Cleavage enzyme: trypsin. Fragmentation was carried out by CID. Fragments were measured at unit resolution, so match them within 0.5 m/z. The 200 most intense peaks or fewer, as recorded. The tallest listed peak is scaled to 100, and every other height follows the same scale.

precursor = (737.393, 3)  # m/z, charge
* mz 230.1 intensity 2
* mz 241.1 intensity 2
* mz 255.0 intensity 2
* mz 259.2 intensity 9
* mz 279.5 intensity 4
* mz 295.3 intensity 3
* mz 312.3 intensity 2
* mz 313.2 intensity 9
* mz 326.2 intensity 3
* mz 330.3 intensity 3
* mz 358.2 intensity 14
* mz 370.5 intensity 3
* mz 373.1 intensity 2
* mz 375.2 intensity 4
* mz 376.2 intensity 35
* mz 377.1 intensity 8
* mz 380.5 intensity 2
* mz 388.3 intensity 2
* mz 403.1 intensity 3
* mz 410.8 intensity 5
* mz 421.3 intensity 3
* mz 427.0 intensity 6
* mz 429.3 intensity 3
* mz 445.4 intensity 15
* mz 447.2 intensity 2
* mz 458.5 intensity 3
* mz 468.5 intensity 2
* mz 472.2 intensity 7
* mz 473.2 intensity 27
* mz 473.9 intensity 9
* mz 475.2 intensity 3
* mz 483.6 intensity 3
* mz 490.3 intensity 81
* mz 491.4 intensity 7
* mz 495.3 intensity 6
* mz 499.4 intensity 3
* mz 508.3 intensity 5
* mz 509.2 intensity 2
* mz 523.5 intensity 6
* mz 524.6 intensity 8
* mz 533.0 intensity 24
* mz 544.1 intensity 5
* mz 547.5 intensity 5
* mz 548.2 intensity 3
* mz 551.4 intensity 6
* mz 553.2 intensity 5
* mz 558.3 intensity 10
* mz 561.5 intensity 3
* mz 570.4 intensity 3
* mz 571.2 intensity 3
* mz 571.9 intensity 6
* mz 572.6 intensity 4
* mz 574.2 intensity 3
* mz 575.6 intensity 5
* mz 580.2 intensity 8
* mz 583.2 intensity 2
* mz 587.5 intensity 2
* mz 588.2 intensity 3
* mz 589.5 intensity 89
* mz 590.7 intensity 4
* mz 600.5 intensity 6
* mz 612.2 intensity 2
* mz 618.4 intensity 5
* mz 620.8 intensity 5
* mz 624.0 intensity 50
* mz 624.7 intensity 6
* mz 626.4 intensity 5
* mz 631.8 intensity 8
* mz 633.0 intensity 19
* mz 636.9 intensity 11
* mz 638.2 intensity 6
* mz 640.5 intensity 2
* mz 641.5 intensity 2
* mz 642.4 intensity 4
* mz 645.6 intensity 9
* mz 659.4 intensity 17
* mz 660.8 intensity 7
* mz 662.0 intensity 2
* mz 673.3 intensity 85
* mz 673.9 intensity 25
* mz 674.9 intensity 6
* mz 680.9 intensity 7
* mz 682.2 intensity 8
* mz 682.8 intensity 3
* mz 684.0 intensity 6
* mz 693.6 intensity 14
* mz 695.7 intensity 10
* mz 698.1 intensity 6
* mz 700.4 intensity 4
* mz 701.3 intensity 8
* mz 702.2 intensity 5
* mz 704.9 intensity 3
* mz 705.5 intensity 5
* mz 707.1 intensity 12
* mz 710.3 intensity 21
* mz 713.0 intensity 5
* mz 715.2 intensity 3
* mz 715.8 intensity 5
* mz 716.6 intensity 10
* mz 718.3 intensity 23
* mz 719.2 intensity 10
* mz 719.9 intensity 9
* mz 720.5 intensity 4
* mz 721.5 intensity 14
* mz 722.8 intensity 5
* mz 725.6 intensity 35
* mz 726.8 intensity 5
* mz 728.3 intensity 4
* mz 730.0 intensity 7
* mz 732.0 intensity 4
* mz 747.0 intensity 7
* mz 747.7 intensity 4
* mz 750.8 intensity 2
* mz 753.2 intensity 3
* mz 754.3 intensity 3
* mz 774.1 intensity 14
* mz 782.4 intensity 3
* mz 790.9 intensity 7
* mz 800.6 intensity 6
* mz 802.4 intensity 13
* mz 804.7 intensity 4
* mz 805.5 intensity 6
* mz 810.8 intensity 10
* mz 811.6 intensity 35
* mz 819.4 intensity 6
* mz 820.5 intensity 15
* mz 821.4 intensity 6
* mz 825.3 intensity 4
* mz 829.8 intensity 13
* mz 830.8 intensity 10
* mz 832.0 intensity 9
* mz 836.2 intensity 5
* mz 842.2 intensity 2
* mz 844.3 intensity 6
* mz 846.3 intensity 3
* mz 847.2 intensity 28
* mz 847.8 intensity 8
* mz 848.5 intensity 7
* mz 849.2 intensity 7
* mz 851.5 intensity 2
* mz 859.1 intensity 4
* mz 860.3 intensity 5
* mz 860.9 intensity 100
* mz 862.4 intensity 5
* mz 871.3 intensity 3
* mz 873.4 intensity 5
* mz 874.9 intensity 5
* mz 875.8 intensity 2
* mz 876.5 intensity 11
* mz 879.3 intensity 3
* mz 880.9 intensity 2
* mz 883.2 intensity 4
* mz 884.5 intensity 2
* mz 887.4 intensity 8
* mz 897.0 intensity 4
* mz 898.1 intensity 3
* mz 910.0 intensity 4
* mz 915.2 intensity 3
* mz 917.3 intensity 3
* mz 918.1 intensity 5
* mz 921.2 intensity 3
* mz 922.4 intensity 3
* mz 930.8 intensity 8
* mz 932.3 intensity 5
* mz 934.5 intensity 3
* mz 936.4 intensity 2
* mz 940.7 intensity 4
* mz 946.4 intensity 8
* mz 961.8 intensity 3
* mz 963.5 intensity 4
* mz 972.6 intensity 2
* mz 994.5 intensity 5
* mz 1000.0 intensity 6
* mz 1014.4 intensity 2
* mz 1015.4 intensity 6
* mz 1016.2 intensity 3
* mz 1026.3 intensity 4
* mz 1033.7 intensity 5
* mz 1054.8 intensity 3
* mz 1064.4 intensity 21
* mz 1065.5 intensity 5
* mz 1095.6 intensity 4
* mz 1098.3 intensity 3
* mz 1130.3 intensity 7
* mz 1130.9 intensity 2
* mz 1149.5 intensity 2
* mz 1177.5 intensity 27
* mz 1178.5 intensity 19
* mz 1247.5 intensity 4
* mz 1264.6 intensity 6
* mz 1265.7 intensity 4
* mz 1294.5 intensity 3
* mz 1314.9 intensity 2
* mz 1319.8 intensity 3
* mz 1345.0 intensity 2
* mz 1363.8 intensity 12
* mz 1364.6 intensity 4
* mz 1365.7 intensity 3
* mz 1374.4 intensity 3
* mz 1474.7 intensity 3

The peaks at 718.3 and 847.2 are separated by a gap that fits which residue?
Gap of 128.9 observed, consistent with residue mass 129.0 for glutamate (E).

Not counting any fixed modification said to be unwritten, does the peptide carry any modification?
Yes, report a TMT 6/10/11-plex tag on the N-terminus, oxidation on M1 and a TMT 6/10/11-plex tag on K16.

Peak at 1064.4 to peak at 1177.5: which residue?
The residue matching the gap of 113.1 is leucine or isoleucine (L/I), residue mass 113.1.

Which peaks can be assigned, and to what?
y1-H2O (358.2), y1 (376.2), y2-NH3 (473.2), y6²⁺ (473.9), y2 (490.3), y2 M+1 (491.4), b8²⁺ (533.0), b9²⁺ or y3 (589.5), b10-H2O²⁺ (624.0), b10²⁺ (633.0), b11-H2O²⁺ (673.3), y10²⁺ (695.7), y4-NH3 (701.3), y4-NH3 M+1 (702.2), y4 (718.3), y4 M+1 (719.2), b13²⁺ (811.6), b6 (820.5), b6 M+1 (821.4), y5 (847.2), b14²⁺ (860.9), y6 (946.4), b8 (1064.4), b8 M+1 (1065.5), b9 (1177.5), b9 M+1 (1178.5), b10 (1264.6), b10 M+1 (1265.7), b11 (1363.8), b11 M+1 (1364.6)

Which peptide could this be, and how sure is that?
(tmt)-M(ox)GSSVIDEISVEEVNK(tmt) (confidence 99%)

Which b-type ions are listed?
b6, b8, b9, b10, b11, b13 and b14.

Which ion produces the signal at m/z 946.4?
The peak at m/z 946.4 comes from y6, that is, the last 6 residues (VEEVNK), charge 1+.

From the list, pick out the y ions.
y1, y2, y4, y5, y6 and y10.

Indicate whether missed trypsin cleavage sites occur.
No missed sites.